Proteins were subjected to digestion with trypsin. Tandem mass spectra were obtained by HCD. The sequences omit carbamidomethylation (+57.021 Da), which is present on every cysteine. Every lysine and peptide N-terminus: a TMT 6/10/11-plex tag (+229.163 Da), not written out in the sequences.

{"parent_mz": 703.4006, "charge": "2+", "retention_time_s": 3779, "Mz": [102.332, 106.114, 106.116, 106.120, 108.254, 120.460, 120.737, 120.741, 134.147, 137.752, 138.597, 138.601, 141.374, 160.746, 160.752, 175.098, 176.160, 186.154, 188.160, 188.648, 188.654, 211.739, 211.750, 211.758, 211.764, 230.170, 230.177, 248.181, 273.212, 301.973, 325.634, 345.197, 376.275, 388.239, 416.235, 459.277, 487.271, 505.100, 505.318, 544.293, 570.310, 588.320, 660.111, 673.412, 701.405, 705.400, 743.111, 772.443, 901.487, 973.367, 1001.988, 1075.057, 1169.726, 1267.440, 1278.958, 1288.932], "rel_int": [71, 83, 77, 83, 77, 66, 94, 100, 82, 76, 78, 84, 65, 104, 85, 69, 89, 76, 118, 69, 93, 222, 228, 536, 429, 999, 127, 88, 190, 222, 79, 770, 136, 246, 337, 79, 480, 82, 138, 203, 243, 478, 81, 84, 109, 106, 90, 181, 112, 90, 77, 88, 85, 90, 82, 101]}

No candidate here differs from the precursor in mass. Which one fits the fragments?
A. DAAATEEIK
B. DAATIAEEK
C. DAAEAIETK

DAATIAEEK, option B. Compare the matched b and y ions: 4 for A, 10 for B and 4 for C.

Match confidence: secure
Peak assignments: 230.170 whole tag | 345.197 b1 | 376.275 y1 | 388.239 a2 | 416.235 b2 | 459.277 a3 | 487.271 b3 | 505.318 y2 | 570.310 b4-H2O | 588.320 b4 | 673.412 a5 | 701.405 b5 | 705.400 y4 | 772.443 b6 | 901.487 b7